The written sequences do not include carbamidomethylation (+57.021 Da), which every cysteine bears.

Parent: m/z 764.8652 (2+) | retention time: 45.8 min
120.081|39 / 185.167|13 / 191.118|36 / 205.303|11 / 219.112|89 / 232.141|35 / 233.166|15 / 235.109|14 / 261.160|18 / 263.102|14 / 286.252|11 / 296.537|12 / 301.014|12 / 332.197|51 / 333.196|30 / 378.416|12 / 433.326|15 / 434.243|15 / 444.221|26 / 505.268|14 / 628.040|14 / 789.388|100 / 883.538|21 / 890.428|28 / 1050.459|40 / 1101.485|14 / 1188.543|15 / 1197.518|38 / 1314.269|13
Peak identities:
- imm F, 120.081
- a2, 191.118
- b2, 219.112
- y2, 232.141
- int FL-CO, 233.166
- int FL, 261.160
- b3, 332.197
- y4, 444.221
- y7, 789.388
- y8, 890.428
- y9, 1050.459
- y10, 1197.518
Interpretation: AFLFCTPFTPDGR, almost certain
PTMs: only the fixed ones
Molecular formula: C71H101N17O19S
Monoisotopic mass: 1527.7180 Da
Share of listed intensity explained: 67%
Backbone bonds with an ion: 7 of 12
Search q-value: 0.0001
Measured neutral mass: 1527.716 Da
Residues the ladder does not order: A1-F2, P7-T9, P10-D11, G12-R13

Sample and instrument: Species of origin: Mus musculus. Sample details: strain: B16F10; material: cells; genotype: stable expression of TurboID-MFN2; extract: streptavidin pull-down of biotinylated proteins. Enzyme used for proteolysis: trypsin. Recorded with HCD fragmentation (instrument: Q Exactive).